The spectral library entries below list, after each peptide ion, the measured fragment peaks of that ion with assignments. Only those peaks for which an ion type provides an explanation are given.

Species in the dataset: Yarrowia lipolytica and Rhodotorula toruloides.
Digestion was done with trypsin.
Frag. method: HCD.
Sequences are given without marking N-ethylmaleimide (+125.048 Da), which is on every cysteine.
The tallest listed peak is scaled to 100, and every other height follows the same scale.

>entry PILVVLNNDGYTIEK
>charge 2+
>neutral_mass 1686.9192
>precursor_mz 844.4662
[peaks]
183.149 77.2 [a2], 211.145 78.3 [b2], 324.230 94.8 [b3], 395.302 28.1 [a4], 423.298 61.2 [b4], 522.366 38.1 [b5], 710.370 33.7 [y6], 939.443 19.7 [y8],
1053.489 79.1 [y9], 1166.577 94.0 [y10], 1265.639 100.0 [y11], 1364.710 58.0 [y12]
Match probability: 99%